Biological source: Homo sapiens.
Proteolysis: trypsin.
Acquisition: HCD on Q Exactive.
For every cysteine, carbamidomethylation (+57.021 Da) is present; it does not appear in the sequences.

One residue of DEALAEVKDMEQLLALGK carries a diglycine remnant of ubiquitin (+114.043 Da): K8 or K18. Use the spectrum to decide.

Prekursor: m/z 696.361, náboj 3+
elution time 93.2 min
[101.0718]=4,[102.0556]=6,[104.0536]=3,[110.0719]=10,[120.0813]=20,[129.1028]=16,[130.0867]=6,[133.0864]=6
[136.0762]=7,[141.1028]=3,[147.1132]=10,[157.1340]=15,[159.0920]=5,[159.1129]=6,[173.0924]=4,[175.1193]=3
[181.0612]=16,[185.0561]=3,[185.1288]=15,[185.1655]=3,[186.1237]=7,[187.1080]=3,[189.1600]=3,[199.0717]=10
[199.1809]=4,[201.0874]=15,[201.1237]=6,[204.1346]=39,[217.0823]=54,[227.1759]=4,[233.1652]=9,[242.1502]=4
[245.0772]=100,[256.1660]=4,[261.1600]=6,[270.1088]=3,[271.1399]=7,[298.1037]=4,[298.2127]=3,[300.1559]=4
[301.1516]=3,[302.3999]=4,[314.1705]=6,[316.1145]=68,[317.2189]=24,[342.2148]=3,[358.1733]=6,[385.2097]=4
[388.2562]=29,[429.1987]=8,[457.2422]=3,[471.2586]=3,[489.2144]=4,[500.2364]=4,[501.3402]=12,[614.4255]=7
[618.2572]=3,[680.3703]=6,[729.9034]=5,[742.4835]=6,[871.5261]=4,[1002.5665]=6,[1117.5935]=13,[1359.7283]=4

The modification is assigned to K8: DEALAEVK[GG]DMEQLLALGK. Fits K8, not K18: y2 at 204.1346, y3 at 317.2189 and y4 at 388.2562.

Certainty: confident, 99%
Explained peaks:
- y1, 147.1132
- y2, 204.1346
- y3, 317.2189
- y3^2, 159.1129
- y4, 388.2562
- y5, 501.3402
- y6, 614.4255
- y7, 742.4835
- y8, 871.5261
- y9, 1002.5665
- y10, 1117.5935
- y11, 1359.7283
- y11^2, 680.3703
- y12^2, 729.9034
- b2, 245.0772
- b3, 316.1145
- b4, 429.1987
- b5, 500.2364
- y1-18, 129.1028
- y1-17, 130.0867
- y2-18, 186.1237
- y2-17, 187.1080
- b3-18, 298.1037
- a2, 217.0823
- int. AL-28, 157.1340
- int. EA-28, 173.0924
- int. AL, 185.1288
- int. LL-28, 199.1809
- int. EA, 201.0874
- int. LL, 227.1759
- int. QL, 242.1502
- int. ALA, 256.1660
- int. LLA, 298.2127
- int. AEV, 300.1559
- int. EAL, 314.1705
- int. VK[GG], 342.2148
- int. K[GG]D, 358.1733
- int. EALA, 385.2097
- int. VK[GG]D, 457.2422
- int. EVK[GG], 471.2586
- int. K[GG]DM, 489.2144
- int. K[GG]DME, 618.2572
- imm. Q, 101.0718
- imm. E, 102.0556
- imm. M, 104.0536